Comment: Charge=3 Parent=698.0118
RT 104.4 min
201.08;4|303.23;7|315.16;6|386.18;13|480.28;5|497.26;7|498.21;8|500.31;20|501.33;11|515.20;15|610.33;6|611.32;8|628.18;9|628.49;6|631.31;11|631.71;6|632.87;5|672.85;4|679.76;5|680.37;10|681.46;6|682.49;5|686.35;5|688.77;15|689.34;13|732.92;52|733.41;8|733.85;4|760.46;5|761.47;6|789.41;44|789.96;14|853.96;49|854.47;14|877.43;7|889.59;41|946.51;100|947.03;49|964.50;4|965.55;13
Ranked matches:
- SLNAEIAEFAAATEAAGGDKR [0.90]
Modifications: none
Precursor error: -4.6 ppm
Matched intensity: 61%
Bonds covered: 6 of 20
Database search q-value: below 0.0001
Annotated peaks:
303.23	y2
732.92	y15^2
789.41	y16^2
853.96	y17^2
889.59	y18^2
946.51	y19^2
631.31	y19^3
201.08	b2
315.16	b3
386.18	b4
628.18	b6
497.26	b5-H2O
498.21	b5-NH3
610.33	b6-H2O
611.32	b6-NH3
688.77	y14-NH3^2 or y14-H2O^2

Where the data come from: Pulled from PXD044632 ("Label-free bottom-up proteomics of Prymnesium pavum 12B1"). The sample is from Prymnesium parvum. Conditions of this sample: strain: 12B1; material: lyophilized cell pellet; extract: tryptic peptides (urea/SDS lysate). Enzymatic digestion was performed using trypsin. Precursors were fragmented using CID; instrument: Orbitrap Fusion. Fragments were measured at unit resolution, so match them within 0.5 m/z.